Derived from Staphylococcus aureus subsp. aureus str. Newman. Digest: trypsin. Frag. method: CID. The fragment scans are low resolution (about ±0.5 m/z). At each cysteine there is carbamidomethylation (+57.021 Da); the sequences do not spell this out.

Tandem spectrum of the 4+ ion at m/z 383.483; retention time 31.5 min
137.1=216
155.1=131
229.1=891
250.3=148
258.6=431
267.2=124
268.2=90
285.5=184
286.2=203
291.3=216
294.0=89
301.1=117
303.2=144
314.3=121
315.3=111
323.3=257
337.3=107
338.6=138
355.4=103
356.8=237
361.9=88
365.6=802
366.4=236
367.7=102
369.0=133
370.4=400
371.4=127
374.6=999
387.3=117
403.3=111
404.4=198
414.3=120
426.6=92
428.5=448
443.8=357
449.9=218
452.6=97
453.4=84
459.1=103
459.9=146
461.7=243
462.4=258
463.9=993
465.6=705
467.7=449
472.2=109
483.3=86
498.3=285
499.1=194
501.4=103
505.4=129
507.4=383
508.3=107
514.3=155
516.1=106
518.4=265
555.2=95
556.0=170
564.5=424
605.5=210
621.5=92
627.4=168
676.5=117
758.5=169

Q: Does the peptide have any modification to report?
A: Yes, specifically a heavy SILAC label on K3, a heavy SILAC label on K12 and a heavy SILAC label on K13.

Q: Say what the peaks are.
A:
y1 +K(+8.01)	155.1
y2 +K(+8.01)	291.3
y3 +I	404.4
y4 +N	518.4
y5 +S	605.5
y6 +A	676.5
y8^2 +LP	443.8
y12^3	465.6
b2 +HE	267.2
b3 +K(+8.01)	403.3
b5^2 +LE	323.3
b6 +L	758.5
b7^2 +P	428.5
b8^2 +A	463.9
b9^2 +S	507.4
b10^2 +N	564.5
b5-H2O	627.4
y7^3 or b4^2	258.6
y7^2 or y3-NH3	387.3

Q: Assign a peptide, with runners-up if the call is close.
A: HEK(+8.01)LELPASNIK(+8.01)K(+8.01)
ID confidence: 99%

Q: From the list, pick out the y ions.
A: y1, y2, y3, y4, y5, y6, y8 and y12.

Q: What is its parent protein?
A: Small ribosomal subunit protein uS8 (rpsH, A6QJ78), residues 22 to 34.